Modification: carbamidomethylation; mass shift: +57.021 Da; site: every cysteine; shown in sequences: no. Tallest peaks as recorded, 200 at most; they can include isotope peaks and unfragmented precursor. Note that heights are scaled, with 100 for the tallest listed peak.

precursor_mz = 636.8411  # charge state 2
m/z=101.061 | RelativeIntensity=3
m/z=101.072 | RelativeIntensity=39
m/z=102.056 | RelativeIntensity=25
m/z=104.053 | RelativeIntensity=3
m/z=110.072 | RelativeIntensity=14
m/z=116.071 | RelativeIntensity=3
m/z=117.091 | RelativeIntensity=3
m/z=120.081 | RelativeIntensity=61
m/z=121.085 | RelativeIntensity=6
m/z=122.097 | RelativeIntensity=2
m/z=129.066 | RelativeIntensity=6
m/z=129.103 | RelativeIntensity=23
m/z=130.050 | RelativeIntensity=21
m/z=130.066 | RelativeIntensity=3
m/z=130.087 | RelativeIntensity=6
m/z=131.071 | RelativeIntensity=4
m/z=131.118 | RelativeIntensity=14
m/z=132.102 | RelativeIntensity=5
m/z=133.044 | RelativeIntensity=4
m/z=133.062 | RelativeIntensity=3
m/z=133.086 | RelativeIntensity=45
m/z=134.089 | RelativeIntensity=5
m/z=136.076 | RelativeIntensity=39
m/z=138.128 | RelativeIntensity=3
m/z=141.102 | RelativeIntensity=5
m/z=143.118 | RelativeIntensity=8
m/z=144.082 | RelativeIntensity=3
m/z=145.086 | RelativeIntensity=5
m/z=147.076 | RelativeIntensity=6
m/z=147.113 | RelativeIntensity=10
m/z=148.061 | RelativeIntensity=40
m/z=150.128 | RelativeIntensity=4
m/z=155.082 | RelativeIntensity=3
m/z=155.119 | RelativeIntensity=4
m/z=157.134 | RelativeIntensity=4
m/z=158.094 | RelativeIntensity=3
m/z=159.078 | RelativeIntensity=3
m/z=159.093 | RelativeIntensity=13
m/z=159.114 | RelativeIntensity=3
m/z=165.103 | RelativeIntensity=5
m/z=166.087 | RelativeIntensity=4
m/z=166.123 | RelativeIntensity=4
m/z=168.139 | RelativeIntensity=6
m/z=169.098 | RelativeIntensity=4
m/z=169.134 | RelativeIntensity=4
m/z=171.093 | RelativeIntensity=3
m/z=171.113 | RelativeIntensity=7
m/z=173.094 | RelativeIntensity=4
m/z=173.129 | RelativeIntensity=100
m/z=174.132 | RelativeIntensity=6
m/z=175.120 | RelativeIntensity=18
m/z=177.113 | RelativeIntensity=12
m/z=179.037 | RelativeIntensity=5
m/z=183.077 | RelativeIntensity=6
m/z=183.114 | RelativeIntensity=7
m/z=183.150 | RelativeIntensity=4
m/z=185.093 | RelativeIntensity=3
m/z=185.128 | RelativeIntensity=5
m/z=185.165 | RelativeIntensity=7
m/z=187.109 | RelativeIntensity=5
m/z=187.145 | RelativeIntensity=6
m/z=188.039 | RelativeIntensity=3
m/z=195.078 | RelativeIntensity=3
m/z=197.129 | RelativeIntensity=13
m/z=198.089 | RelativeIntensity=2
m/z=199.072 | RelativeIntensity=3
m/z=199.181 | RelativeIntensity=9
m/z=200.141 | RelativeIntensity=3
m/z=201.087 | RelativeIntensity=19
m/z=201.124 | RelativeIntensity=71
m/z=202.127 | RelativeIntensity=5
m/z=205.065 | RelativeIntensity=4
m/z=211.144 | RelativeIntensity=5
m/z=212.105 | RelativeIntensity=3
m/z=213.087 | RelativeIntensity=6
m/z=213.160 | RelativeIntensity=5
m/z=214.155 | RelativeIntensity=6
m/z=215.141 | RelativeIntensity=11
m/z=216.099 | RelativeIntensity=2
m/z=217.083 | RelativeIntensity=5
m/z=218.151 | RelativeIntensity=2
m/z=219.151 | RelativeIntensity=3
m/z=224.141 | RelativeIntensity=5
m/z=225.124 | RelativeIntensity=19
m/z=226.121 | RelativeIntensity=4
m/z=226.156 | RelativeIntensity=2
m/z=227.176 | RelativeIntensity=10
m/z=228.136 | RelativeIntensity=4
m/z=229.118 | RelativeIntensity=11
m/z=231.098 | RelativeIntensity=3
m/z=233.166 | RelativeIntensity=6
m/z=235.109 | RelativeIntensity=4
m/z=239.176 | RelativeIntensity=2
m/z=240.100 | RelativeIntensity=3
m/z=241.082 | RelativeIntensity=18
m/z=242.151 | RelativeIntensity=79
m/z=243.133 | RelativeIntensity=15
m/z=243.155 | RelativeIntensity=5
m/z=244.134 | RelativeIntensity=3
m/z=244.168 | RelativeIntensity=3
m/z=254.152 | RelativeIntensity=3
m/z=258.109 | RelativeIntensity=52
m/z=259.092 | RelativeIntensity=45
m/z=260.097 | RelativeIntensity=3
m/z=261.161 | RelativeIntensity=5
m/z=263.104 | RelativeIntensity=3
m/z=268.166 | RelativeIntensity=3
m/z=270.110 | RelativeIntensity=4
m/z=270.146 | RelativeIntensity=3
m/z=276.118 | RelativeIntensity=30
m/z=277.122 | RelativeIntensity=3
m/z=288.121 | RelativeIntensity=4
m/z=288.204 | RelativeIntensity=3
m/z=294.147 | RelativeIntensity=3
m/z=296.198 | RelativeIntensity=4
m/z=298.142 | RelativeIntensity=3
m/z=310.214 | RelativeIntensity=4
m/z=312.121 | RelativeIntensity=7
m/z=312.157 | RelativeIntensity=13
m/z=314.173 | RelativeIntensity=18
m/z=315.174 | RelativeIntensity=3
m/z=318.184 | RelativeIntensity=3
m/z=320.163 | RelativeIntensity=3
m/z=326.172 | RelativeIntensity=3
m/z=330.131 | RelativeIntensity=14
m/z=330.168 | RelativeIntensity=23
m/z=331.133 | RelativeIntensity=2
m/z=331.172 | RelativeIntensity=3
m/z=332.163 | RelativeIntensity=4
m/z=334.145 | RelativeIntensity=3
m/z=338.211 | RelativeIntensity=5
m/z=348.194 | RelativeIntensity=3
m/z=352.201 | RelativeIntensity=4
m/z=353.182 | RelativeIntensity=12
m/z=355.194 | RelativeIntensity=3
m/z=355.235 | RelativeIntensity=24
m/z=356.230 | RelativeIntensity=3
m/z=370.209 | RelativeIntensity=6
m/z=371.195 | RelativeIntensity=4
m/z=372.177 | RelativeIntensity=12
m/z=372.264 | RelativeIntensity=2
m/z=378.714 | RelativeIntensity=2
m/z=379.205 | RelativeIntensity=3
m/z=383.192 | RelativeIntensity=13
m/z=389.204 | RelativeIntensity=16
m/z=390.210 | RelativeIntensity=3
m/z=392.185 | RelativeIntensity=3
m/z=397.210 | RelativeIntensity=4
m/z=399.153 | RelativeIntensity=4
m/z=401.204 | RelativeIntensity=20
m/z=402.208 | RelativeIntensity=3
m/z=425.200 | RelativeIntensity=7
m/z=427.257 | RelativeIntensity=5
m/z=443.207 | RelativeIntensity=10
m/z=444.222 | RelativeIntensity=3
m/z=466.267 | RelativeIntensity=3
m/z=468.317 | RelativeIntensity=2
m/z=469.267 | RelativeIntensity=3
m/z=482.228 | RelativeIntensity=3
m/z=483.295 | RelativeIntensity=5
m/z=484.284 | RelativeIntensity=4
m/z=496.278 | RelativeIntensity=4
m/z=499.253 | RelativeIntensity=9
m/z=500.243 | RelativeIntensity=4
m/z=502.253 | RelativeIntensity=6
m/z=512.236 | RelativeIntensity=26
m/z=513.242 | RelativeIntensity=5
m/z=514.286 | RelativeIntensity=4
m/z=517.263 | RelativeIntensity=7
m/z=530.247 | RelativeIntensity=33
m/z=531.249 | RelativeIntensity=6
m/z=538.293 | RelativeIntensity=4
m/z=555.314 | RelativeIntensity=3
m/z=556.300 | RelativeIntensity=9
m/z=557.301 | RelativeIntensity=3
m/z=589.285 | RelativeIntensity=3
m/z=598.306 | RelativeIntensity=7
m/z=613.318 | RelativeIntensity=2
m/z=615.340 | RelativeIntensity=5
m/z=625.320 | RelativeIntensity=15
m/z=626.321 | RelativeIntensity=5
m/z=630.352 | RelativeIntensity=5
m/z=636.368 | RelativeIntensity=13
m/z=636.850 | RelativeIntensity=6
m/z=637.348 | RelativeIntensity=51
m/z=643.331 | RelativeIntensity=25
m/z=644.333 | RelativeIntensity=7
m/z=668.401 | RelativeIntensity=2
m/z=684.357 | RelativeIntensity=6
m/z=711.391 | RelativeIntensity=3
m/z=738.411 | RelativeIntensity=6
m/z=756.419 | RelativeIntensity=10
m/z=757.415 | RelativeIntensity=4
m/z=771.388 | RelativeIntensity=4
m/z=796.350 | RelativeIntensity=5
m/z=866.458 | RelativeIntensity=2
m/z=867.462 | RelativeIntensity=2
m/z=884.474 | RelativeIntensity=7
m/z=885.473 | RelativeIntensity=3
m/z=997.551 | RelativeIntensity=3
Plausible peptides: {"SLEAEILQLQE": "high"}
Modified residues: none
Elemental formula: C55H93N13O21
Bond coverage: 9 of 10
Protein match: Myosin-10 (MYH10, P35580)
Taxon: Homo sapiens
Order not shown by the fragments: S1-L2
Annotation: immonium Q at 101.072; immonium E at 102.056; y1-H2O at 130.050; y1 at 148.061; int(EA-CO) at 173.094; a2 at 173.129; a2 13C at 174.132; int(EA-H2O) at 183.077; b2-H2O at 183.114; int(IL-CO) at 199.181; int(EA) at 201.087; b2 at 201.124; b2 13C at 202.127; int(LQ-CO) at 214.155; int(LE-CO) at 215.141; int(LE-H2O) at 225.124; int(IL) at 227.176; int(LQ) at 242.151; int(LE) at 243.133; int(LQ) 13C at 243.155; int(LE) 13C at 244.134; y2-H2O at 258.109; y2-NH3 at 259.092; y2-NH3 13C at 260.097; y2 at 276.118; y2 13C at 277.122; int(EAE-H2O) at 312.121; b3-H2O at 312.157; int(LEA) at 314.173; int(LEA) 13C at 315.174; int(EAE) at 330.131; b3 at 330.168; int(EAE) 13C at 331.133; b3 13C at 331.172; int(ILQ) at 355.235; int(QLQ) at 370.209; y3-H2O at 371.195; y3-NH3 at 372.177; b4-H2O at 383.192; y3 at 389.204; y3 13C at 390.210; b4 at 401.204; b4 13C at 402.208; int(AEIL) at 427.257; int(ILQL) at 468.317; int(LQLQ) at 483.295; y4-H2O at 499.253; a5 at 502.253; b5-H2O at 512.236; b5-H2O 13C at 513.242; y4 at 517.263; b5 at 530.247; b5 13C at 531.249; y5-NH3 at 613.318; a6 at 615.340; b6-H2O at 625.320; b6-H2O 13C at 626.321; y5 at 630.352; b6 at 643.331; b6 13C at 644.333; b7-H2O at 738.411; b7 at 756.419; b8-H2O at 866.458; b8-H2O 13C at 867.462; b8 at 884.474; b8 13C at 885.473; b9 at 997.551

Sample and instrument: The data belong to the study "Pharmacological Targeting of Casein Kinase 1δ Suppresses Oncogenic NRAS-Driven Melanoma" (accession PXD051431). The sample analysed here came from Homo sapiens. Conditions of this sample: strain: SK-MEL-103; material: cells; treatment: bait: FLAG-S-NRAS Q61R; extract: tandem affinity purification (anti-FLAG then S-protein). Digestion: trypsin. MS instrument: Q Exactive | fragmentation: HCD.